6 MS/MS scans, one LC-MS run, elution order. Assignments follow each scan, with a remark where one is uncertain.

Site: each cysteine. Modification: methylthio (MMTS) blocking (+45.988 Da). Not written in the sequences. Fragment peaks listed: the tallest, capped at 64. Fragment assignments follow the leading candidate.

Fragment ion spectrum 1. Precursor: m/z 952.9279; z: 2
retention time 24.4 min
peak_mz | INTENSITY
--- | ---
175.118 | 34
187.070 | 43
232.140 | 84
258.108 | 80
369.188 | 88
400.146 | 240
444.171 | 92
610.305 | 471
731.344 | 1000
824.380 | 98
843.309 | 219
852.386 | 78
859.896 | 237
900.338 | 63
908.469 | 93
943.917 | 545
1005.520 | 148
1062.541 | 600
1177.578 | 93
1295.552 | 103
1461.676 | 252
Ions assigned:
| m/z | ion |
|---|---|
| 175.118 | y1 |
| 187.070 | b2 |
| 232.140 | y2 |
| 258.108 | b3 |
| 400.146 | int(P(ox)GND) |
| 444.171 | b5 |
| 610.305 | y6 |
| 731.344 | y15++ |
| 824.380 | y17++ |
| 843.309 | b9 |
| 859.896 | y18++ |
| 900.338 | b10 |
| 908.469 | y9 |
| 943.917 | precursor-H2O++ |
| 1005.520 | y10 |
| 1062.541 | y11 |
| 1177.578 | y12 |
| 1295.552 | b14 |
| 1461.676 | y15 |
Interpretation: GEAGEP(ox)GNDGPP(ox)GKP(ox)GAHGR 70%; alternatively something unlisted 30%
Precursor neutral mass: 1903.841 Da

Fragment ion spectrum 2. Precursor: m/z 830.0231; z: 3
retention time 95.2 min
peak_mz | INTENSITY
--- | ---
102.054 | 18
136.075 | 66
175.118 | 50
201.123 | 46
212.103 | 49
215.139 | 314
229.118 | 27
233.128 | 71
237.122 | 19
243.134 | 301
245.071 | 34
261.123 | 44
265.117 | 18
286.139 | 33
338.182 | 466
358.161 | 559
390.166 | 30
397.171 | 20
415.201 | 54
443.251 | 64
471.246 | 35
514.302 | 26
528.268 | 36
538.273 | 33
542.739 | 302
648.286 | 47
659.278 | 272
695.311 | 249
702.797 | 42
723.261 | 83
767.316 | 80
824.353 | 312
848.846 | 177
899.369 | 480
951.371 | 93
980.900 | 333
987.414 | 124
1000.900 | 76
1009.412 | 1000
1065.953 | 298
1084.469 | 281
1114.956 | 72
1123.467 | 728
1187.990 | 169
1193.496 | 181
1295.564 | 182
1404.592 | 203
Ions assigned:
| m/z | ion |
|---|---|
| 102.054 | immonium E |
| 136.075 | immonium Y |
| 175.118 | y1 |
| 201.123 | int(DL-CO) |
| 212.103 | int(PN) |
| 215.139 | a2 |
| 229.118 | int(DL) |
| 233.128 | int(PY-CO) |
| 237.122 | int(YT-CO) |
| 243.134 | b2 |
| 261.123 | int(PY) |
| 265.117 | int(YT) |
| 286.139 | int(DLG) |
| 338.182 | y2 |
| 358.161 | b3 |
| 390.166 | int(PYE) |
| 443.251 | a4 |
| 471.246 | b4 |
| 528.268 | b5 |
| 542.739 | y9++ |
| 648.286 | y11++ |
| 695.311 | y6 |
| 767.316 | y13++ |
| 824.353 | y7 |
| 848.846 | y14++ |
| 899.369 | y15++ |
| 980.900 | y16++ |
| 987.414 | y8 |
| 1000.900 | y17-NH3++ |
| 1009.412 | y17++ |
| 1065.953 | y18++ |
| 1084.469 | y9 |
| 1114.956 | y19-NH3++ |
| 1123.467 | y19++ |
| 1187.990 | y20++ |
| 1193.496 | b10 |
| 1295.564 | y11 |
| 1404.592 | b12 |
Interpretation: LEDLGYTYTDPNPYEGANDYR and a sodium ion in place of a proton (+21.982 Da), position not fixed by the fragments 90%
Precursor neutral mass: 2487.047 Da

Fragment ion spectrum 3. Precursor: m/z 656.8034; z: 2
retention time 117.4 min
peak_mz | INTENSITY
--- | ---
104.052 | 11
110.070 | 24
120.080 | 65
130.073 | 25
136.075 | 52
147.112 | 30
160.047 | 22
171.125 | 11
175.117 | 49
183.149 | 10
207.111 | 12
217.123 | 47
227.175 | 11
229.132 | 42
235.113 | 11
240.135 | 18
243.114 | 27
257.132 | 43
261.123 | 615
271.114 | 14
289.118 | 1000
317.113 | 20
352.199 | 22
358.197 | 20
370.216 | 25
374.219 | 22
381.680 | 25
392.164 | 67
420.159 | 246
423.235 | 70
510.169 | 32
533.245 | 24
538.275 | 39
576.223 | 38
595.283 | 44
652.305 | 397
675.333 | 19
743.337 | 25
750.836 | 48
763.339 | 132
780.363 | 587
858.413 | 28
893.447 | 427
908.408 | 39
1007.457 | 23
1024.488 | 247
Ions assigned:
| m/z | ion |
|---|---|
| 104.052 | immonium M |
| 120.080 | immonium F |
| 175.117 | y1 |
| 261.123 | a2 |
| 289.118 | b2 |
| 381.680 | y7-H2O++ |
| 392.164 | a3 |
| 420.159 | b3 |
| 423.235 | y3 |
| 533.245 | b4 |
| 595.283 | y5 |
| 652.305 | y6 |
| 763.339 | y7-NH3 |
| 780.363 | y7 |
| 893.447 | y8 |
| 1007.457 | y9-NH3 |
| 1024.488 | y9 |
Interpretation: (+26)-DFMIQGGDFTR 80%; alternatively something unlisted 20%
Precursor neutral mass: 1311.592 Da

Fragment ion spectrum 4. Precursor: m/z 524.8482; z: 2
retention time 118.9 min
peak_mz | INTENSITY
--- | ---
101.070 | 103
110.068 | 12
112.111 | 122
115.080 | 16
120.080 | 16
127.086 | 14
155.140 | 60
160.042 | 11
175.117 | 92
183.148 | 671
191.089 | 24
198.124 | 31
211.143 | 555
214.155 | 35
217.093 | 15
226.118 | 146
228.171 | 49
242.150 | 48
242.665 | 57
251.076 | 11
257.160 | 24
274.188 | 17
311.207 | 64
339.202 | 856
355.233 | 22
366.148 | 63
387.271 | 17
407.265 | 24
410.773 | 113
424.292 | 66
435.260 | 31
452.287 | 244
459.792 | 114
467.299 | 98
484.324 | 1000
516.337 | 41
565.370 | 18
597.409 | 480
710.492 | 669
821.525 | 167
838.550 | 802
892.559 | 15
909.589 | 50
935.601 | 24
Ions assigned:
| m/z | ion |
|---|---|
| 101.070 | immonium Q |
| 112.111 | a1 |
| 175.117 | y1 |
| 183.148 | a2 |
| 211.143 | b2 |
| 214.155 | int(QL-CO) |
| 242.150 | int(QL) |
| 242.665 | y4++ |
| 257.160 | y2-NH3 |
| 274.188 | y2 |
| 311.207 | a3 |
| 339.202 | b3 |
| 355.233 | int(QLI) |
| 387.271 | y3 |
| 424.292 | a4 |
| 435.260 | b4-NH3 |
| 452.287 | b4 |
| 467.299 | y4-NH3 |
| 484.324 | y4 |
| 516.337 | precursor-NH3++ |
| 565.370 | b5 |
| 597.409 | y5 |
| 710.492 | y6 |
| 821.525 | y7-NH3 |
| 838.550 | y7 |
| 892.559 | y8-NH3 |
| 909.589 | y8 |
Interpretation: (+26)-LAQLIPIVR 85%; alternatively something unlisted 15%
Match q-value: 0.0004 | Precursor neutral mass: 1047.682 Da | Stretches of unproven order: none

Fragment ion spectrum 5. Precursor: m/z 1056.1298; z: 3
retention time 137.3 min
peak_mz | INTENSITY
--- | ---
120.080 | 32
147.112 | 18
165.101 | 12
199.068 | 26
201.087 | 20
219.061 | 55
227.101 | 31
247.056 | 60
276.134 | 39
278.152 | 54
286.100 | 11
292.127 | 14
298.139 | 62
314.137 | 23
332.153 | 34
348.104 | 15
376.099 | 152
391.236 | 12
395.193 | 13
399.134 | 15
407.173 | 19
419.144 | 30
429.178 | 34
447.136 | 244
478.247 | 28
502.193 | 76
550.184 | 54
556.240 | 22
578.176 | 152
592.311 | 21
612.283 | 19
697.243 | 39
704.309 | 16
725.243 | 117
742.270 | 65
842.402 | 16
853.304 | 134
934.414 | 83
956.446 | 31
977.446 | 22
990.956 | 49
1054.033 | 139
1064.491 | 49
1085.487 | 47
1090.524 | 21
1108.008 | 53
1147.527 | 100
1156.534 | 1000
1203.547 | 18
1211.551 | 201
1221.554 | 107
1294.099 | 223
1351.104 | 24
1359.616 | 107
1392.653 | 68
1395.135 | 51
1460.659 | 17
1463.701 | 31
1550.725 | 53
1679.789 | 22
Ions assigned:
| m/z | ion |
|---|---|
| 120.080 | immonium F |
| 147.112 | y1 |
| 201.087 | int(EA) |
| 219.061 | a2 |
| 227.101 | int(PE) |
| 247.056 | b2 |
| 276.134 | int(FQ) |
| 278.152 | y2 |
| 298.139 | int(PEA) |
| 348.104 | a3 |
| 376.099 | b3 |
| 391.236 | y3 |
| 407.173 | int(MFQ) |
| 419.144 | a4 |
| 429.178 | int(PEAM) |
| 447.136 | b4 |
| 550.184 | a5 |
| 578.176 | b5 |
| 592.311 | y5 |
| 697.243 | a6 |
| 704.309 | int(PEAMFQ) |
| 725.243 | b6 |
| 842.402 | y7 |
| 853.304 | b7 |
| 934.414 | y17++ |
| 956.446 | y8 |
| 990.956 | y18++ |
| 1064.491 | y19++ |
| 1085.487 | y9 |
| 1108.008 | y20++ |
| 1147.527 | y21-H2O++ |
| 1156.534 | y21++ |
| 1211.551 | y22-H2O++ |
| 1294.099 | y23++ |
| 1351.104 | y24-NH3++ |
| 1359.616 | y24++ |
| 1392.653 | y12 |
| 1395.135 | y25++ |
| 1463.701 | y13 |
| 1550.725 | y14 |
Interpretation: CPEAMFQPSFLGMESAGIHENSYNSIMK selected as M+2 99%
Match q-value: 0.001 | Precursor neutral mass: 3165.368 Da (M+2 peak) | Stretches of unproven order: C1-P2, G12-E14, G17-H19, S22-Y23, N24-S25

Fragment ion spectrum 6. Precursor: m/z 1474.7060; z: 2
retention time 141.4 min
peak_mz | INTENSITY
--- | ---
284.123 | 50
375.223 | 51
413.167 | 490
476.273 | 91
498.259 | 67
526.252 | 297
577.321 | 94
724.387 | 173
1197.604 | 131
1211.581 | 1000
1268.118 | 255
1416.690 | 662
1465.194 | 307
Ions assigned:
| m/z | ion |
|---|---|
| 284.123 | b3 |
| 375.223 | y3 |
| 413.167 | b4 |
| 476.273 | y4 |
| 498.259 | a5 |
| 526.252 | b5 |
| 577.321 | y5 |
| 724.387 | y6 |
| 1197.604 | y11 |
| 1211.581 | y22++ |
| 1268.118 | y23++ |
| 1416.690 | y26++ |
| 1465.194 | precursor-H2O++ |
Interpretation: DPAEIPWGHDGAEYIVESTGVFTTVEK selected as M+1 90%
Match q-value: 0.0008 | Precursor neutral mass: 2947.397 Da (M+1 peak) | Stretches of unproven order: P2-A3, P6-V16, E17-V21, V25-K27

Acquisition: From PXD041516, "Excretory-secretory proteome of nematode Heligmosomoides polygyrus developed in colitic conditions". Derived from Heligmosomoides polygyrus bakeri. L4 larvae collected 6 days post infection, cultured in vitro by sex; excretory-secretory proteins trypsin digested; LC-MS/MS on LTQ Orbitrap Elite (HCD); Mascot search against NCBInr Nematoda. Experimental condition: material: excretory-secretory products; time: L4 stage (6 days post infection). The protease used was trypsin. The peptides were measured on LTQ Orbitrap Elite.